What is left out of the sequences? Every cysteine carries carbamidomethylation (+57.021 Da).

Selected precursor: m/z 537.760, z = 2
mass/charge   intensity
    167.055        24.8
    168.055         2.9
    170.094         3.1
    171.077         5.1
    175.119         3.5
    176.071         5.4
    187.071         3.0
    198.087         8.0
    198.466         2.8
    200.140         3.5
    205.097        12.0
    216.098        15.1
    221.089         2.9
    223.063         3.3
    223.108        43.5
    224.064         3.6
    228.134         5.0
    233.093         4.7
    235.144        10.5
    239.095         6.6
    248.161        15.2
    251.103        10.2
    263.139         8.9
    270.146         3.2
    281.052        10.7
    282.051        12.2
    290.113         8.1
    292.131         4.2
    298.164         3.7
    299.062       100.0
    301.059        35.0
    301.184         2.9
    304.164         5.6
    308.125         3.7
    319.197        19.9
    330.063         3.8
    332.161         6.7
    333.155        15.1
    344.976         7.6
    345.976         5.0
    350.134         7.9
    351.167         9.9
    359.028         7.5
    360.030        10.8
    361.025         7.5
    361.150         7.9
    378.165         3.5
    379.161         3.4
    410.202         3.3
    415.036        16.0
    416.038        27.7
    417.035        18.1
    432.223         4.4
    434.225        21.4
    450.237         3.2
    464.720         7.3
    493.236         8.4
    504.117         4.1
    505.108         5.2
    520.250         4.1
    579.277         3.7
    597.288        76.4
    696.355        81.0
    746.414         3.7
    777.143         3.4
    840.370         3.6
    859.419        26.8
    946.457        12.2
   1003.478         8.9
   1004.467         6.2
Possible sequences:
- AGSYVYN[Deamidated]ATK (0.99)
Mods: deamidation on N7 | Elemental formula: C48H71N11O17 | Monoisotopic mass: 1073.5029 Da | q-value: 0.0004 | Protein's organism: Aquifex aeolicus
Interpreted peaks:
y2 248.161
y3 319.197
y4 434.225
y5 597.288
y6 696.355
y7 859.419
y8 946.457
y9 1003.478
b3 216.098
b4 379.161
y3-H2O 301.184
y5-H2O 579.277
y8-H2O++ 464.720
y9-H2O++ 493.236
b3-H2O 198.087
b4-H2O 361.150
a4 351.167
int. GSY-H2O 290.113
int. GSY 308.125
int. YN[Deamidated]A 350.134
int. VYN[Deamidated] 378.165

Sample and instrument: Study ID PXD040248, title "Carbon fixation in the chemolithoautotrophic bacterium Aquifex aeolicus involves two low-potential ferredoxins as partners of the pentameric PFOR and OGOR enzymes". Derived from Aquifex aeolicus. Recorded for this sample: strain: VF5; material: cells; medium: SME mineral medium with thiosulfate under H2/CO2; time: late exponential phase; extract: total protein extract (5% SDS), S-Trap digestion. The protease here was trypsin. Which instrument and fragmentation? Q Exactive and HCD.